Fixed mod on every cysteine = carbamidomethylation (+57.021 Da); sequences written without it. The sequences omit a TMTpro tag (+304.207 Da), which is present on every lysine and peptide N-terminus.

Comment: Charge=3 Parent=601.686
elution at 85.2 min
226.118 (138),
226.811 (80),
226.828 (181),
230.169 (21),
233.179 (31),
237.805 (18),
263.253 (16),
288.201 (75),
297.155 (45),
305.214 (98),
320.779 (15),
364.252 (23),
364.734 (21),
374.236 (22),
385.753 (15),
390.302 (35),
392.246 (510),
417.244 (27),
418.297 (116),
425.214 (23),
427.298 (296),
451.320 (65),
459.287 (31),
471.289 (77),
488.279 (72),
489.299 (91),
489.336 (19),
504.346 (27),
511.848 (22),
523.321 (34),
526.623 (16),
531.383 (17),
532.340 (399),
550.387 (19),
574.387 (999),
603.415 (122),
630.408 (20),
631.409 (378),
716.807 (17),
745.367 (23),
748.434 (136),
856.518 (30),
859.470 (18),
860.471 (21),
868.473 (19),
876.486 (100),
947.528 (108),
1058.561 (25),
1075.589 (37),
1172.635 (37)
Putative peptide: LNVPQAQFLAELR
Estimated probability: 0.99
Chemical formula: C76[13C]7H136N20[15N]2O22; Bonds covered: 10 of 12; Protein: Chaperone protein ClpB (clpB, Q6MIV0); Taxon: Bdellovibrio bacteriovorus
Peaks accounted for:
226.118 (138) unknown,
226.811 (80) unknown,
226.828 (181) unknown,
230.169 (21) unknown,
233.179 (31) unknown,
237.805 (18) unknown,
263.253 (16) unknown,
288.201 (75) y_2,
297.155 (45) int(PQA),
305.214 (98) intact tag,
320.779 (15) unknown,
364.252 (23) unknown,
364.734 (21) unknown,
374.236 (22) unknown,
385.753 (15) unknown,
390.302 (35) a_1,
392.246 (510) unknown,
417.244 (27) y_3,
418.297 (116) b_1,
425.214 (23) int(PQAQ),
427.298 (296) unknown,
451.320 (65) unknown,
459.287 (31) unknown,
471.289 (77) unknown,
488.279 (72) y_4,
489.299 (91) unknown,
489.336 (19) unknown,
504.346 (27) a_2,
511.848 (22) unknown,
523.321 (34) unknown,
526.623 (16) unknown,
531.383 (17) unknown,
532.340 (399) b_2,
550.387 (19) unknown,
574.387 (999) unknown,
603.415 (122) a_3,
630.408 (20) unknown,
631.409 (378) b_3,
716.807 (17) unknown,
745.367 (23) unknown,
748.434 (136) y_6,
856.518 (30) b_5,
859.470 (18) y_7-NH3,
860.471 (21) unknown,
868.473 (19) unknown,
876.486 (100) y_7,
947.528 (108) y_8,
1058.561 (25) y_9-NH3,
1075.589 (37) y_9,
1172.635 (37) y_10

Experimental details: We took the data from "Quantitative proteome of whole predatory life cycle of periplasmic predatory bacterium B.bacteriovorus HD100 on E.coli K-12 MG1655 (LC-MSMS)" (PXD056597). This sample is of Bdellovibrio bacteriovorus HD100 origin. Conditions of this sample: strain: HD100 and K-12 MG1655; material: cell pellet; genotype: wild type; medium: Ca/HEPES buffer. Digestion protease: trypsin. Recorded on Orbitrap Fusion Lumos.